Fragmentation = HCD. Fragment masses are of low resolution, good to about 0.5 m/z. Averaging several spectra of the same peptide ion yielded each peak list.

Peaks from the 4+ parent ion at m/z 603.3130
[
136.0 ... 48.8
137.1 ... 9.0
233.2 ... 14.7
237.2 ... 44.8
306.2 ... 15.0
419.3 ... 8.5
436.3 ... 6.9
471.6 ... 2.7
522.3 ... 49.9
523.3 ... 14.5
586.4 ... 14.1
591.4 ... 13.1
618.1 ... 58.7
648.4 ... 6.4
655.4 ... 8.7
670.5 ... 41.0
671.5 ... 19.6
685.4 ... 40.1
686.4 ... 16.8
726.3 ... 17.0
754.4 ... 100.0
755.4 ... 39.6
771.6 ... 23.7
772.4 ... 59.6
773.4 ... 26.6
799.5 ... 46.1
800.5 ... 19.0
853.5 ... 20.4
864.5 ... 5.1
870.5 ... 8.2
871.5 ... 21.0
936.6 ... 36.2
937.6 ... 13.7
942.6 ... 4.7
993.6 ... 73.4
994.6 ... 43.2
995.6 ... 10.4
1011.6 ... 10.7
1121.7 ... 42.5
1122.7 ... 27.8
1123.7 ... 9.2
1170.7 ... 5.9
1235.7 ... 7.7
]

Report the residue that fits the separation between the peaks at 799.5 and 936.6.
A residue mass of 137.1, that of histidine (H), matches the observed gap of 137.1.

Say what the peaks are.
670.5: y5 | 799.5: y6 | 936.6: y7 | 993.6: y8 | 1121.7: y9 | 618.1: y10++ | 237.2: b2 | 522.3: b5 | 685.4: b6 | 772.4: b7 | 871.5: b8 | 436.3: b8++ | 942.6: b9 | 754.4: b7-H2O | 853.5: b8-H2O | 1011.6: b10-H2O or b18-H2O++ | 136.0: imm(Y) | 523.3: b5 M+1 | 671.5: y5 M+1 | 686.4: b6 M+1 | 755.4: b7-H2O M+1 | 773.4: b7 M+1 | 800.5: y6 M+1 | 937.6: y7 M+1 | 994.6: y8 M+1 | 1122.7: y9 M+1

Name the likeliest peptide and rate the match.
VHVDAYSVASFIQGHEWIPRV
Conf.: high, 99%

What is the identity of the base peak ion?
The ion at m/z 754.4 is b7-H2O, corresponding to the first 7 residues (VHVDAYS), charge 1+ after loss of water.

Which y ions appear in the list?
y5, y6, y7, y8, y9 and y10.